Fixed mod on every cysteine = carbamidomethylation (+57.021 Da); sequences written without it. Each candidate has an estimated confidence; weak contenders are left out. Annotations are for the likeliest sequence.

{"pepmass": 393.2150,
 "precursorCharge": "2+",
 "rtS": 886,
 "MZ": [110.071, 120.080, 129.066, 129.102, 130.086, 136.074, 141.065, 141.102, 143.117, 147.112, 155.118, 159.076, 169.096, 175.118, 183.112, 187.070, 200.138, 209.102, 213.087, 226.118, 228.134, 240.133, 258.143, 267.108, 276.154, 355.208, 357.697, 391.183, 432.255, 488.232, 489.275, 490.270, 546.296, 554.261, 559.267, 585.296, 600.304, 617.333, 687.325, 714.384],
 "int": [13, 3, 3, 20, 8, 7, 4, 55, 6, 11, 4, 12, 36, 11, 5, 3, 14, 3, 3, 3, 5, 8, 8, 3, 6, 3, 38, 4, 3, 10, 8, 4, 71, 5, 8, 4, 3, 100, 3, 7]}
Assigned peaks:
  617.333 y7
  546.296 y6
  141.102 a2
  357.697 y8^2
  169.096 b2
  175.118 y1
  489.275 y5
  258.143 int(GSL)
  240.133 b3
  714.384 y8
  226.118 int(PAG)
  600.304 y7-17
  129.066 int(AG)
  432.255 y4
Peptide matches:
1. APAGGSLGR, near certain, 99%
Modified residues: none
Calculated monoisotopic mass: 784.4192 Da
Matched intensity: 67%
Bond coverage: 6 of 8
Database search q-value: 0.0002
Protein: Large subunit GTPase 1 homolog (LSG1, Q9H089)
Species: Homo sapiens
Observed mass: 784.415 Da
Order taken from the database: S6-G8

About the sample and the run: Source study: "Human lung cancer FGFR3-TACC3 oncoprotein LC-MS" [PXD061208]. This one is from Homo sapiens. RIPA lysis, anti-FLAG M2 bead immunoprecipitation, FASP trypsin digestion; nanoLC (C18, 60 min gradient) on Orbitrap Exploris 480 with FAIMS (-40/-60 V), DDA HCD, label-free. The sample: strain: A549; material: cell lysate immunoprecipitate; genotype: FGFR3 overexpression; extract: anti-FLAG immunoprecipitation. Protein digestion was performed with trypsin. Peptides were fragmented with HCD and the spectra were recorded on Orbitrap Exploris 480.